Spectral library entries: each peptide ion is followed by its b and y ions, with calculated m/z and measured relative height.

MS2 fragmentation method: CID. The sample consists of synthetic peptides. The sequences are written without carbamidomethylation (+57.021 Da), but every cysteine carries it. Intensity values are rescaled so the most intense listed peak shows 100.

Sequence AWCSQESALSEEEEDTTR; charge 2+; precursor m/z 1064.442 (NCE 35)
377.214	4 <y3>
418.154	4 <b3>
492.241	8 <y4>
505.186	3 <b4>
548.225	1 <y9²⁺>
621.284	10 <y5>
633.245	3 <b5>
640.286	1 <y11²⁺>
748.323	1 <y13²⁺>
750.326	15 <y6>
762.288	10 <b6>
812.353	1 <y14²⁺>
849.320	5 <b7>
855.869	1 <y15²⁺>
879.369	26 <y7>
920.357	14 <b8>
1008.412	24 <y8>
1028.924	3 <y17²⁺>
1033.441	36 <b9>
1095.444	100 <y9>
1120.473	7 <b10>
1208.528	46 <y10>
1249.515	7 <b11>
1279.565	23 <y11>
1366.597	39 <y12>
1378.558	6 <b12>
1495.639	18 <y13>
1507.601	5 <b13>
1623.698	3 <y14>
1636.643	5 <b14>
1710.730	11 <y15>
1751.670	3 <b15>
1852.718	1 <b16>
1870.761	1 <y16>
1953.766	2 <b17>

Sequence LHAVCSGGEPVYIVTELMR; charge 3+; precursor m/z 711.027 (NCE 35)
211.132	1 <b4²⁺>
251.150	1 <b2>
306.159	13 <y2>
322.187	1 <b3>
325.171	1 <y5²⁺>
363.174	1 <b7²⁺>
374.705	1 <y6²⁺>
391.684	1 <b8²⁺>
419.243	13 <y3>
421.256	3 <b4>
431.247	2 <y7²⁺>
456.206	5 <b9²⁺>
504.732	10 <b10²⁺>
512.778	7 <y8²⁺>
548.286	25 <y4>
554.266	21 <b11²⁺>
562.313	1 <y9²⁺>
581.286	4 <b5>
610.839	72 <y10²⁺>
635.798	49 <b12²⁺>
649.334	47 <y5>
668.318	4 <b6>
675.360	5 <y11²⁺>
692.340	100 <b13²⁺>
703.871	1 <y12²⁺>
725.340	2 <b7>
741.874	44 <b14²⁺>
748.402	46 <y6>
782.361	3 <b8>
855.913	3 <y15²⁺>
861.486	24 <y7>
905.447	2 <y16²⁺>
911.404	35 <b9>
913.461	50 <b17²⁺>
940.966	2 <y17²⁺>
1008.457	1 <b10>
1009.495	1 <y18²⁺>
1024.550	19 <y8>
1107.525	12 <b11>
1123.618	2 <y9>
1220.671	6 <y10>
1270.589	3 <b12>
1349.713	1 <y11>
1383.673	1 <b13>
1482.741	1 <b14>
1550.788	1 <y14>
1583.789	1 <b15>

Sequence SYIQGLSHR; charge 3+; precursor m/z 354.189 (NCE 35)
156.593	1 <y2²⁺>
175.119	1 <y1>
200.109	1 <y3²⁺>
251.103	15 <b2>
256.651	1 <y4²⁺>
285.161	1 <y5²⁺>
312.178	1 <y2>
349.191	1 <y6²⁺>
364.187	1 <b3>
399.210	2 <y3>
405.733	100 <y7²⁺>
443.725	1 <b8²⁺>
487.264	4 <y8²⁺>
492.245	1 <b4>
512.294	1 <y4>
549.267	1 <b5>
569.315	3 <y5>
662.351	1 <b6>
697.374	1 <y6>
749.383	1 <b7>
810.458	1 <y7>

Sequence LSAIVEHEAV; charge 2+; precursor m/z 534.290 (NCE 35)
189.123	3 <y2>
201.123	10 <b2>
272.160	10 <b3>
318.166	1 <y3>
342.172	1 <y6²⁺>
375.711	1 <b7²⁺>
385.245	20 <b4>
398.714	1 <y7²⁺>
434.232	6 <y8²⁺>
440.232	12 <b8²⁺>
455.225	12 <y4>
475.751	100 <b9²⁺>
477.748	2 <y9²⁺>
484.313	14 <b5>
584.267	29 <y5>
613.356	6 <b6>
683.336	64 <y6>
750.414	11 <b7>
796.420	20 <y7>
867.457	36 <y8>
879.457	15 <b8>
950.494	73 <b9>
954.489	8 <y9>

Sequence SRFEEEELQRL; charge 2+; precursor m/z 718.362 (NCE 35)
244.140	13 <b2>
288.203	12 <y2>
325.151	2 <b5²⁺>
389.672	1 <b6²⁺>
391.209	5 <b3>
394.219	1 <y6²⁺>
416.262	27 <y3>
454.193	4 <b7²⁺>
510.735	4 <b8²⁺>
520.251	56 <b4>
523.262	2 <y8²⁺>
529.346	92 <y4>
574.765	1 <b9²⁺>
596.796	5 <y9²⁺>
649.294	66 <b5>
652.815	98 <b10²⁺>
658.388	70 <y5>
674.846	17 <y10²⁺>
778.337	77 <b6>
787.431	72 <y6>
907.379	100 <b7>
916.473	73 <y7>
1020.463	41 <b8>
1045.516	29 <y8>
1148.522	37 <b9>
1192.584	56 <y9>
1348.686	1 <y10>